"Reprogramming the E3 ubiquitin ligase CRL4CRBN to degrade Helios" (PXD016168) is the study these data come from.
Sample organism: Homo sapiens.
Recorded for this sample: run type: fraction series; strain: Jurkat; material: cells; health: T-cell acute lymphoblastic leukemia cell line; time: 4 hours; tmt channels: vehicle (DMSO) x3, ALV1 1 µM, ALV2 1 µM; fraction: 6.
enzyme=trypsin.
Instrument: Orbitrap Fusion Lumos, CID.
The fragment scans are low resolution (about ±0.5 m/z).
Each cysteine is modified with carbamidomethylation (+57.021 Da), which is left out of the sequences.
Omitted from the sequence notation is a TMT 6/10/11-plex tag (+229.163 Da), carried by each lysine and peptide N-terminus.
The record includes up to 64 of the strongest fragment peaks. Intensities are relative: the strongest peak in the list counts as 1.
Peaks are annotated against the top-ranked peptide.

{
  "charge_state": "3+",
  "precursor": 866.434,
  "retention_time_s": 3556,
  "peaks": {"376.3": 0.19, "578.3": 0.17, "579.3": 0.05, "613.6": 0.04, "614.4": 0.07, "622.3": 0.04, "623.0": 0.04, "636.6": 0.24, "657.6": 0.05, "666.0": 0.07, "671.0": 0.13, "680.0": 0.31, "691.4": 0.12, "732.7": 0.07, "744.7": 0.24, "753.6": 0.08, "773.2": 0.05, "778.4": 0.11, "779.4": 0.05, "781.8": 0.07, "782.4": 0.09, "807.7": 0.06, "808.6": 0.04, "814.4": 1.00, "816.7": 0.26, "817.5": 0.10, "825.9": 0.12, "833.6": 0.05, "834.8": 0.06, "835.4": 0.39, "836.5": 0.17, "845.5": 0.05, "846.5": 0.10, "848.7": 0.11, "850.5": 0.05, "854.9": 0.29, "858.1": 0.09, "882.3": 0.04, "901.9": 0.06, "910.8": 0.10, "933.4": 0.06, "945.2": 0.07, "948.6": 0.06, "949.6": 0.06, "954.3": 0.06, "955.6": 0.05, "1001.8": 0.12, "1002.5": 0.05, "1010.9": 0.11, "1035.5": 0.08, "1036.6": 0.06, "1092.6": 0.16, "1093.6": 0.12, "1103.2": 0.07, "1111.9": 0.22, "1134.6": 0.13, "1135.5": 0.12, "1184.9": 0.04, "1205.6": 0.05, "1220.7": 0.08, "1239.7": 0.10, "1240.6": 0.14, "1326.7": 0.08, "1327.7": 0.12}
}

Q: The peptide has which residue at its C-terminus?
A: Lysine (K).

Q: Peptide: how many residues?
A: Number of residues: 21.

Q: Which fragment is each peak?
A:
376.3  y(1)
578.3  y(3)
691.4  y(4)
778.4  y(5)
835.4  y(6)
948.6  y(7)
1035.5  y(8)
1092.6  y(9)
1239.7  y(10)
1326.7  y(11)
846.5  b(6)
933.4  b(7)
1134.6  b(9)
636.6  b(10)++
680.0  b(11)++
753.6  b(12)++
781.8  b(13)++
910.8  b(16)++
1010.9  b(18)++
1111.9  b(20)++
1002.5  b(8)-H2O
671.0  b(11)-H2O++
579.3  y(3) 13C
779.4  y(5) 13C
836.5  y(6) 13C
1036.6  y(8) 13C
1093.6  y(9) 13C
1135.5  b(9) 13C

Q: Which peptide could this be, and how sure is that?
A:
1) ASTNNESSNHSFGSLGSLSDK, 99%

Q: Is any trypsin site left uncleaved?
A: Zero missed sites.

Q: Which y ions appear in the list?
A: y1, y3, y4, y5, y6, y7, y8, y9, y10 and y11.